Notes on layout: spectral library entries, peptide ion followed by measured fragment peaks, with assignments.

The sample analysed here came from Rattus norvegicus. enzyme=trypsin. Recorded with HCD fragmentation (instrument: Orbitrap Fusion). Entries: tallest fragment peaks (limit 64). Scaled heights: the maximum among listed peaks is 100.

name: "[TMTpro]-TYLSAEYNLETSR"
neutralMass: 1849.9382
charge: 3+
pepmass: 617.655
peaks:
  120.08: 18
  136.08: 100  # imm Y
  141.10: 7
  158.09: 17  # y1-NH3
  159.08: 10  # SA internal
  169.10: 6
  173.09: 5  # AE-CO internal
  175.12: 49  # y1
  183.11: 12
  200.14: 8  # NL-CO internal
  201.09: 9  # AE internal
  207.64: 7
  221.64: 6
  228.13: 7  # NL internal
  230.17: 13
  233.09: 5
  233.18: 5
  243.13: 6  # LE internal
  245.12: 10  # y2-NH3
  247.11: 9
  262.15: 8  # y2
  271.18: 5
  275.10: 5
  278.11: 15  # YN internal
  301.15: 6
  305.21: 17  # tag ion
  323.23: 6
  345.23: 10
  346.17: 7  # y3-NH3
  362.24: 5
  363.20: 31  # y3
  376.22: 8
  378.27: 5  # a1
  388.25: 10
  406.26: 62  # b1
  414.28: 9
  418.30: 6
  442.27: 30
  451.32: 12
  474.23: 7  # y4-H2O
  492.24: 22  # y4
  525.30: 5
  541.33: 16  # a2
  551.32: 11  # b2-H2O
  569.33: 82  # b2
  605.33: 19  # y5
  648.39: 8
  654.42: 9  # a3
  682.41: 24  # b3
  702.34: 8  # y6-NH3
  719.37: 23  # y6
  751.43: 25  # b4-H2O
  769.44: 18  # b4
  805.44: 5
  822.47: 6  # b5-H2O
  840.48: 11  # b5
  865.41: 5  # y7-NH3
  882.43: 21  # y7
  969.52: 10  # b6
  970.53: 10  # b6 M+1
  1011.48: 8  # y8
  1073.60: 8
  1074.60: 15
  1079.62: 11
ID confidence: almost certain

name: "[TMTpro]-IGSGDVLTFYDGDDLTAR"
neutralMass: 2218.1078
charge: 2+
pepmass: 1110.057
peaks:
  120.08: 5  # imm F
  136.08: 3  # imm Y
  158.09: 7  # y1-NH3
  173.15: 3
  173.50: 4
  173.50: 7
  175.12: 28  # y1
  179.17: 3
  229.12: 3  # DL internal
  229.13: 5  # y2-NH3
  230.17: 22
  232.18: 4
  233.18: 6
  235.12: 3
  246.16: 7  # y2
  248.19: 4
  288.08: 4  # DGD internal
  304.23: 3
  305.21: 36  # tag ion
  330.18: 9  # y3-NH3
  347.20: 4  # y3
  388.29: 5
  390.30: 32  # a1
  392.25: 3
  406.26: 3
  416.26: 3
  418.30: 50  # b1
  419.26: 4
  442.28: 5  # y4-H2O
  443.26: 4  # y4-NH3
  451.32: 15
  460.29: 69  # y4
  475.32: 11  # b2
  534.36: 5  # a3
  548.37: 8
  558.29: 4  # y5-NH3
  562.35: 12  # b3
  566.17: 3
  575.31: 56  # y5
  619.37: 3  # b4
  633.39: 6
  672.33: 4  # y6-H2O
  690.34: 3  # y6
  734.40: 46  # b5
  746.47: 7
  747.36: 100  # y7
  833.47: 19  # b6
  862.39: 5  # y8
  907.52: 3
  946.55: 16  # b7
  1025.45: 7  # y9
  1029.59: 6  # b8-H2O
  1047.60: 8  # b8
  1101.05: 3  # p-H2O²⁺
  1172.52: 7  # y10
  1176.66: 3  # b9-H2O
  1194.66: 4  # b9
  1273.57: 8  # y11
  1386.65: 6  # y12
  1472.76: 5  # b11
  1485.72: 16  # y13
  1657.77: 4  # y15
  1759.83: 3  # b14
  1801.82: 8  # y17
ID confidence: almost certain

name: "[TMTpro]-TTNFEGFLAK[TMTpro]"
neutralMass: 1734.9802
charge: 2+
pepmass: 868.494
peaks:
  120.08: 23  # imm F
  136.08: 11
  169.13: 8
  173.15: 7
  173.50: 47
  175.12: 28
  183.15: 7
  216.10: 12
  230.17: 45
  232.18: 9
  233.18: 25
  251.65: 9
  272.17: 7
  305.21: 58  # tag ion
  362.24: 10
  378.27: 10  # a1
  388.29: 14
  390.21: 8
  404.28: 8
  404.75: 9
  406.26: 40  # b1
  418.30: 9
  433.27: 8
  451.32: 100  # y1
  457.27: 18
  461.30: 7
  475.32: 14
  503.29: 9
  507.31: 11  # b2
  522.36: 47  # y2
  548.32: 8
  548.37: 15
  556.31: 18
  564.40: 12
  577.33: 9
  612.38: 19
  621.35: 28  # b3
  630.94: 8
  635.44: 15  # y3
  676.90: 17
  740.43: 9  # a4
  768.42: 15  # b4
  782.51: 9  # y4
  839.53: 19  # y5
  860.49: 10
  897.46: 15  # b5
  898.47: 21
  954.49: 12  # b6
  955.49: 19
  968.57: 10  # y6
  969.85: 8
  1073.55: 9  # a7
  1074.56: 17
  1101.55: 18  # b7
  1102.55: 23  # b7 M+1
  1214.64: 8  # b8
  1215.64: 18
  1286.68: 11
  1331.74: 8
  1575.86: 10
  1576.85: 16
  1579.86: 16
  1580.87: 19
  1582.87: 20
ID confidence: almost certain

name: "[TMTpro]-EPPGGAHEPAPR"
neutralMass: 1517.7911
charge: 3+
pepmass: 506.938
peaks:
  120.08: 3
  124.78: 3
  140.08: 3
  151.26: 3
  158.09: 5  # y1-NH3
  166.72: 3
  169.10: 4  # PA internal
  175.12: 20  # y1
  209.10: 4  # AH internal
  212.10: 3  # PGG internal
  212.14: 5
  221.10: 3
  225.82: 18
  225.82: 17
  230.17: 5
  233.18: 3
  233.40: 3
  236.84: 3
  243.16: 5
  249.10: 3  # HE-H2O internal
  255.15: 36  # y2-NH3
  257.77: 3
  267.11: 12  # HE internal
  272.17: 19  # y2
  283.14: 3  # PGGA internal
  295.68: 3
  303.35: 6
  305.21: 13  # tag ion
  309.16: 4  # PPGG internal
  316.17: 3
  323.23: 3
  343.21: 4  # y3
  352.20: 10
  380.19: 12  # PPGGA internal
  406.26: 18  # a1
  423.24: 3  # y4-NH3
  433.24: 6
  434.26: 70  # b1
  440.26: 100  # y4
  446.23: 3  # y9²⁺
  452.19: 3
  463.32: 3
  494.75: 6  # y10²⁺
  503.16: 3
  531.31: 14  # b2
  543.28: 5  # y11²⁺
  549.24: 3  # PGGAHE internal
  551.29: 4  # y5-H2O
  569.31: 6  # y5
  583.80: 3
  621.84: 4
  664.61: 3
  706.36: 6  # y6
  742.41: 12  # b5
  785.45: 5  # a6
  813.44: 20  # b6
  852.40: 5
  891.44: 12  # y9
  988.50: 12  # y10
  1078.42: 4
  1085.55: 4  # y11
  1178.28: 3
  1283.49: 3
  1380.78: 4
ID confidence: almost certain

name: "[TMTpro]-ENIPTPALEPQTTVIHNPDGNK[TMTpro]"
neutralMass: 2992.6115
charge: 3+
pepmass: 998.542
peaks:
  141.10: 4  # PA-CO internal
  169.10: 9  # PA internal
  199.11: 5  # PT internal
  207.09: 4
  226.12: 22  # PQ internal
  230.17: 12
  233.18: 5
  235.08: 4
  251.15: 7  # IH internal
  252.11: 18  # HN internal
  282.18: 11  # PAL internal
  305.21: 12  # tag ion
  309.16: 11  # PQT-H2O internal
  327.17: 16  # PQT internal
  337.15: 3
  365.19: 7  # IHN internal
  366.18: 5
  367.20: 10  # PTPA internal
  388.29: 8
  392.19: 12
  406.26: 4  # a1
  410.20: 15
  411.22: 18  # PALE internal
  417.74: 5  # y5²⁺
  428.21: 6  # PQTT internal
  434.26: 20  # b1
  451.32: 14  # y1
  469.77: 3
  509.27: 10
  514.29: 5
  520.31: 6  # a2
  527.28: 7  # PQTTV internal
  543.29: 8  # y7²⁺
  548.30: 59  # b2
  565.36: 6  # y2
  591.31: 4  # y8-NH3²⁺
  609.32: 11  # PTPALE internal
  622.38: 48  # y3
  633.39: 41  # a3
  640.37: 6  # PQTTVI internal
  660.38: 4
  661.38: 100  # b3
  691.41: 3
  737.41: 16  # y4
  758.44: 6  # b4
  777.43: 4
  815.46: 4
  816.46: 6  # y5-H2O
  831.49: 4  # a5
  834.46: 79  # y5
  841.47: 5  # b5-H2O
  859.48: 39  # b5
  862.97: 9  # y13²⁺
  891.47: 5
  931.48: 4  # y6-NH3
  935.52: 9
  948.51: 20  # y6
  1027.57: 14  # b7
  1068.57: 3
  1085.57: 16  # y7
  1140.66: 12  # b8
  1198.65: 8  # y8
  1269.70: 36  # b9
  1724.92: 4  # y13
ID confidence: almost certain

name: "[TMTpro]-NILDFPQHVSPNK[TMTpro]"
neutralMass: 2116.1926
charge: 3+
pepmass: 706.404
peaks:
  120.08: 24  # imm F
  157.10: 3
  173.50: 6
  175.12: 4
  198.12: 4  # PQ-CO internal
  209.14: 11  # HV-CO internal
  221.10: 3
  226.12: 18  # PQ internal
  230.17: 11
  232.18: 3
  233.18: 5
  237.13: 12  # HV internal
  249.10: 4
  276.15: 4
  292.13: 4
  293.11: 3
  305.21: 17  # tag ion
  318.16: 5
  323.22: 3
  323.23: 3
  324.17: 4  # HVS internal
  331.71: 3  # y3²⁺
  335.18: 6
  363.18: 8  # PQH internal
  380.73: 4
  388.29: 7
  393.19: 5
  404.28: 4
  419.26: 21  # b1
  420.24: 3
  451.32: 27  # y1
  462.25: 4  # PQHV internal
  482.25: 4
  493.29: 6  # y6²⁺
  504.35: 9  # a2
  510.25: 4  # FPQH internal
  532.34: 27  # b2
  548.34: 3  # y2-NH3
  565.36: 13  # y2
  581.32: 3
  613.35: 5
  621.35: 7
  635.35: 10  # b8²⁺
  645.42: 17  # b3
  662.42: 56  # y3
  679.38: 4  # y9²⁺
  728.40: 3  # b10²⁺
  732.42: 3  # y4-NH3
  749.45: 61  # y4
  759.45: 5
  760.45: 100  # b4
  805.44: 11
  848.52: 13  # y5
  879.53: 10  # a5
  907.52: 57  # b5
  918.52: 7
  981.54: 3
  985.57: 5  # y6
  1004.57: 4  # b6
  1021.60: 4
  1104.64: 5  # a7
  1132.63: 29  # b7
  1235.64: 3
  1240.66: 4
ID confidence: almost certain